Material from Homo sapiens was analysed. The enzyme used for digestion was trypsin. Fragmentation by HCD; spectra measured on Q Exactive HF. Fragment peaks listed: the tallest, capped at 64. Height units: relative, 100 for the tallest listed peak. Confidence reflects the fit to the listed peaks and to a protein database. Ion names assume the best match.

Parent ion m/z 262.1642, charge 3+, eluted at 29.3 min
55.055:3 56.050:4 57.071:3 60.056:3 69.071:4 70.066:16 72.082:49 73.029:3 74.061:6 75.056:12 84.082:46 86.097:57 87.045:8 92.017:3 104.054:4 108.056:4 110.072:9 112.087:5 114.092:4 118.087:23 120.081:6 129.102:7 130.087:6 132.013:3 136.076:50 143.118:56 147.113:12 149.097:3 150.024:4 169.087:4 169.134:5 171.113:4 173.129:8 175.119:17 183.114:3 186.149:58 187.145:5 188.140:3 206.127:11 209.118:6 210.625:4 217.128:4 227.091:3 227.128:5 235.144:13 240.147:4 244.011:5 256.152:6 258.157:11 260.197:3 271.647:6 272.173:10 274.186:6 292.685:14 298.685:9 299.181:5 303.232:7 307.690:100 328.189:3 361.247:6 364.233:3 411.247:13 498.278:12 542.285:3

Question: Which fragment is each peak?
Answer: y1 at 175.12 | y2 at 272.17 | y4(2+) at 258.16 | y5(2+) at 307.69 | y6(2+) at 364.23 | b2 at 171.11 | y3-NH3 at 411.25 | y3-NH3(2+) at 206.13 | y4-NH3 at 498.28 | y5-H2O(2+) at 298.69 | y5-NH3(2+) at 299.18 | a2 at 143.12 | immonium P at 70.07 | immonium V at 72.08 | immonium L/I at 86.10 | immonium R-NH3 at 112.09

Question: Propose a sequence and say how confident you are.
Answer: GIVSRPR, probability 0.95

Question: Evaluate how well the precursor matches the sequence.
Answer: Using the theoretical m/z of 262.1644, one obtains an error of -1.0 ppm.

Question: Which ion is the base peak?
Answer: Assignment for m/z 307.690: y5(2+), i.e. the last 5 residues (VSRPR), charge 2+.

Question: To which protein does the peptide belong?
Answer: Uridine 5'-monophosphate synthase (UMPS, P11172), residues 42 to 48.